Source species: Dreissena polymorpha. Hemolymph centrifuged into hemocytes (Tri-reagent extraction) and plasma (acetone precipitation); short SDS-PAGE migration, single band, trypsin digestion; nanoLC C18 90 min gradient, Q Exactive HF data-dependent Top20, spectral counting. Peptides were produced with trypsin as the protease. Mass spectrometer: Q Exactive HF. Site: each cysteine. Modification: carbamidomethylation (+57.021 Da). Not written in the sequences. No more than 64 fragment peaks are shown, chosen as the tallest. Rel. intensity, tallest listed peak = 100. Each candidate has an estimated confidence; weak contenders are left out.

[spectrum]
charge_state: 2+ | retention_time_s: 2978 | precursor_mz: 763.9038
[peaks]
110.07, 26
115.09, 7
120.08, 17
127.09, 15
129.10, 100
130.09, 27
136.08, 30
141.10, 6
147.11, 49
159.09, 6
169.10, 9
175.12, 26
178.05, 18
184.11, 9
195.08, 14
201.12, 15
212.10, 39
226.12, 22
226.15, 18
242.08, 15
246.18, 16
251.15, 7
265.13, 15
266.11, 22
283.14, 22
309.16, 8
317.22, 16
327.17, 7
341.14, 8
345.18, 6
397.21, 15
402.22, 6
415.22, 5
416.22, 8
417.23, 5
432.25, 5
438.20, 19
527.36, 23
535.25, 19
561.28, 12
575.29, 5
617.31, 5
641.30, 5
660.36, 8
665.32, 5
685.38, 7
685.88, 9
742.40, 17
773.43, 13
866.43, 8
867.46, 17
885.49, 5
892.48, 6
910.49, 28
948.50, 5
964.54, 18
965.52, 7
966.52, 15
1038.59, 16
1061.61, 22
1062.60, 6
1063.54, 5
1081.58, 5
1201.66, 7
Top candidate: NPAYK[Carbamyl]HLVEDAVK
Estimated probability: 0.80
Lower-ranked matches: none of these (0.20)
Fragment assignments:
m/z 110.07: imm H
m/z 129.10: y1-H2O
m/z 130.09: y1-NH3
m/z 136.08: imm Y
m/z 141.10: internal PA-CO
m/z 147.11: y1
m/z 169.10: internal PA
m/z 184.11: a2
m/z 195.08: b2-NH3
m/z 212.10: b2
m/z 246.18: y2
m/z 251.15: internal HL
m/z 265.13: b3-H2O
m/z 266.11: b3-NH3
m/z 283.14: b3
m/z 317.22: y3
m/z 415.22: y4-NH3
m/z 432.25: y4
m/z 561.28: y5
m/z 617.31: b5
m/z 660.36: y6
m/z 773.43: y7
m/z 910.49: y8
m/z 948.50: b8-H2O
m/z 966.52: b8